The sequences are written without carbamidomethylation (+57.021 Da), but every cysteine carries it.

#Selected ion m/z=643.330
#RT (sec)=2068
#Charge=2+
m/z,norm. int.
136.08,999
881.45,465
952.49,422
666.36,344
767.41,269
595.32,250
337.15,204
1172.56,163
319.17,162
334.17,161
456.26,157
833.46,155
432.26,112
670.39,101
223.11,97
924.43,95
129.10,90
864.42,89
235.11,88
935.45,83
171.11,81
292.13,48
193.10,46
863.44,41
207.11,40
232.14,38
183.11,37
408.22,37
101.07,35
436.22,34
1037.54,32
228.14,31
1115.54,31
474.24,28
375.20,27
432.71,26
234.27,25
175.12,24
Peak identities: 136.08 is immonium Y, 171.11 is b2+, 175.12 is y1+, 207.11 is YA-CO internal, 232.14 is y2+, 235.11 is YA internal, 292.13 is GYA internal, 319.17 is y3+, 334.17 is b3+, 375.20 is y7-H2O++, 432.26 is y4+, 432.71 is y8-NH3++, 595.32 is y5+, 666.36 is y6+, 767.41 is y7+, 863.44 is y8-H2O+, 864.42 is y8-NH3+, 881.45 is y8+, 935.45 is y9-NH3+, 952.49 is y9+, 1115.54 is y10+, 1172.56 is y11+
Proposed sequence: LGYANTAYISGR [firm]
Modifications: none
Molecular formula: C57H88N16O18
Monoisotopic mass: 1284.6463 Da
Share of listed intensity explained: 77%
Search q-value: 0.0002
Precursor neutral mass: 1284.645 Da
Order taken from the database: none

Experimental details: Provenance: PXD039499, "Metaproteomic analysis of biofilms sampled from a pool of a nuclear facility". Experimental condition: organism: biofilm bacterial community (Sphingomonas, Caulobacter, Acidovorax); material: biofilm scraped from pool wall; setting: storage pool for radioactive materials in a nuclear facility. The proteins underwent trypsin digestion. The data come from Q Exactive HF.